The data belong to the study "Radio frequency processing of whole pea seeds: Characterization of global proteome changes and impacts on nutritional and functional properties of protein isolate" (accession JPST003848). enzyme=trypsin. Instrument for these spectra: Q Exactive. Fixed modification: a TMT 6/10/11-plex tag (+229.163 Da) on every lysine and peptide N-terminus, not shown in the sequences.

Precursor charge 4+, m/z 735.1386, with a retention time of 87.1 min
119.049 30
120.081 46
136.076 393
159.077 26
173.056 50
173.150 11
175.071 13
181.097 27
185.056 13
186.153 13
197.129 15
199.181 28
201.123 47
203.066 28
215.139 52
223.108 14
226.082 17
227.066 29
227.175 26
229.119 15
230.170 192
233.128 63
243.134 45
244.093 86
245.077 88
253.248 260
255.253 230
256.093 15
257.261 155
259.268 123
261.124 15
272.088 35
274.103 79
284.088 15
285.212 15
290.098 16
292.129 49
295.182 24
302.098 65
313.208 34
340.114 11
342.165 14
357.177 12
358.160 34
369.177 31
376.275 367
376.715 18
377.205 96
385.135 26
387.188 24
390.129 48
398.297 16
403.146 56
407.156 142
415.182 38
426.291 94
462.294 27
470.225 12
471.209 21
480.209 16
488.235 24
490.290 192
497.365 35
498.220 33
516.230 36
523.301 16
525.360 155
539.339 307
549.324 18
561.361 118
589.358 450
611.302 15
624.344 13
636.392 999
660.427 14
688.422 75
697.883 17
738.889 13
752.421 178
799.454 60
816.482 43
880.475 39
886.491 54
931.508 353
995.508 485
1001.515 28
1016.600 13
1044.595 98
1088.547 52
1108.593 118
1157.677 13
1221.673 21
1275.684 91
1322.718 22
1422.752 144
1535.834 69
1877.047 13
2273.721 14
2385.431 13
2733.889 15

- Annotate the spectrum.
  376.275 (y(1)); 539.339 (y(2)); 636.392 (y(3)); 799.454 (y(4)); 886.491 (y(5)); 1001.515 (y(6)); 1088.547 (y(7)); 377.205 (b(1)); 490.290 (b(2)); 589.358 (b(3)); 752.421 (b(4)); 880.475 (b(5)); 995.508 (b(6)); 1108.593 (b(7)); 1221.673 (b(8)); 1322.718 (b(9)); 426.291 (b(2)-64); 525.360 (b(3)-64); 688.422 (b(4)-64); 816.482 (b(5)-64); 931.508 (b(6)-64); 1044.595 (b(7)-64); 1157.677 (b(8)-64); 462.294 (a(2)); 561.361 (a(3)); 159.077 (internal TG); 173.056 (internal GD); 175.071 (internal SD-28); 185.056 (internal SD-18); 197.129 (internal LT-18); 199.181 (internal LL-28); 201.123 (internal LS); 203.066 (internal SD); 215.139 (internal LT); 227.066 (internal DE-18); 227.175 (internal LL); 229.119 (internal DL); 233.128 (internal YP-28); 243.134 (internal EL); 244.093 (internal QD); 245.077 (internal DE); 256.093 (internal TGD-18); 261.124 (internal YP); 272.088 (internal SDS-18); 274.103 (internal TGD); 284.088 (internal GDE-18); 290.098 (internal SDS); 292.129 (internal YQ); 302.098 (internal GDE); 357.177 (internal QDL); 358.160 (internal DEL); 387.188 (internal LTGD); 403.146 (internal TGDE); 407.156 (internal YQD); 415.182 (internal GDEL); 136.076 (immonium Y); 230.170 (cleaved tag)

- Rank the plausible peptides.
  M(ox)LVYQDLLTGDELLSDSYPYK (0.99)